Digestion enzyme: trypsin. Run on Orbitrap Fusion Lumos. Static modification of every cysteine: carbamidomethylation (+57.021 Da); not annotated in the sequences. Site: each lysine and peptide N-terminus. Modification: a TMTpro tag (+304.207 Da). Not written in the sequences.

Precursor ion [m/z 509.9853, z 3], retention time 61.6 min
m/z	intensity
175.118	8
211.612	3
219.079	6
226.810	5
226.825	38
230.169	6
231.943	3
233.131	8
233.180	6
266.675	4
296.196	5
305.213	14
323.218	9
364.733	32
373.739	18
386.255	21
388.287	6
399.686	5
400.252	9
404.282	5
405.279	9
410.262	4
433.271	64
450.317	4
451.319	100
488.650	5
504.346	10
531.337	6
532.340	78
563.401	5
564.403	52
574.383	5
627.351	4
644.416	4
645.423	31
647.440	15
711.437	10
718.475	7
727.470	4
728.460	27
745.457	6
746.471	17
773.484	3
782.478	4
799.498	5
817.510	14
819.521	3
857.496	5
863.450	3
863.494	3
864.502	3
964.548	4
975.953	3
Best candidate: QVLTAM(+15.99)IK
ID confidence: 99%
Could also be: -
Formula: C56[13C]14H124N12[15N]4O18S | Intensity explained: 65% | Bond coverage: 7 of 7 | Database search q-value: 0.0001 | Precursor neutral mass: 1526.934 Da | Residues the ladder does not order: none
Peak labels:
175.118	8	unassigned
211.612	3	unassigned
219.079	6	internal-AM(+15.99)
226.810	5	unassigned
226.825	38	unassigned
230.169	6	unassigned
231.943	3	unassigned
233.131	8	unassigned
233.180	6	unassigned
266.675	4	unassigned
296.196	5	unassigned
305.213	14	tag ion
323.218	9	unassigned
364.733	32	unassigned
373.739	18	unassigned
386.255	21	unassigned
388.287	6	unassigned
399.686	5	unassigned
400.252	9	unassigned
404.282	5	unassigned
405.279	9	a1
410.262	4	unassigned
433.271	64	b1
450.317	4	unassigned
451.319	100	y1
488.650	5	prec-CH4SO^3+
504.346	10	a2
531.337	6	unassigned
532.340	78	b2
563.401	5	unassigned
564.403	52	y2
574.383	5	unassigned
627.351	4	unassigned
644.416	4	unassigned
645.423	31	b3
647.440	15	y3-CH4SO
711.437	10	y3
718.475	7	a4
727.470	4	unassigned
728.460	27	b4-H2O
745.457	6	unassigned
746.471	17	b4
773.484	3	unassigned
782.478	4	y4
799.498	5	b5-H2O
817.510	14	b5
819.521	3	y5-CH4SO
857.496	5	unassigned
863.450	3	unassigned
863.494	3	unassigned
864.502	3	unassigned
964.548	4	b6
975.953	3	unassigned